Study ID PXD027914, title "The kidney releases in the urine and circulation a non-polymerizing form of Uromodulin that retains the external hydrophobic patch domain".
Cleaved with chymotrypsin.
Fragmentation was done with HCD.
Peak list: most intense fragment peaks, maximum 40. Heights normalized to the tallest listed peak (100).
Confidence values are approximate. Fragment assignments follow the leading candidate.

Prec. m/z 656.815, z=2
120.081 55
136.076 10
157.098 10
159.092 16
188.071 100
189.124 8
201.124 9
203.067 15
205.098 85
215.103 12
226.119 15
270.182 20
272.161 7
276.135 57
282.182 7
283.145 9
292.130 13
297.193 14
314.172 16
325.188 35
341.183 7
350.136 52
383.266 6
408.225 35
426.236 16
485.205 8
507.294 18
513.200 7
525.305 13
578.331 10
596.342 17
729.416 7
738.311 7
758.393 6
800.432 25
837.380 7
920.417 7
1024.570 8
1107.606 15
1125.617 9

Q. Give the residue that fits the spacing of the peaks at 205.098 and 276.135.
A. The gap amounts to 71.037; the matching residue is alanine (A) at residue mass 71.037.

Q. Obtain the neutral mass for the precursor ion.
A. A neutral mass of 1311.615 Da follows from (m/z − 1.00728) × 2.

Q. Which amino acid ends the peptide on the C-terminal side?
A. W, tryptophan.

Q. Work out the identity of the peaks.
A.
120.081 Imm-F
136.076 Imm-Y
159.092 Imm-W
201.124 int. VT
203.067 b2
205.098 y1
226.119 int. PGA
272.161 int. AVT
276.135 y2
325.188 int. PGAV
350.136 b3
426.236 int. PGAVT
485.205 a4
513.200 b4
525.305 int. PGAVTV
738.311 b7
800.432 y8
837.380 b8
920.417 b9-H2O

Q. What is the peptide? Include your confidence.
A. {"SDFYPGAVTVAW": "99%"}

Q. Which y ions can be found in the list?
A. y1, y2 and y8.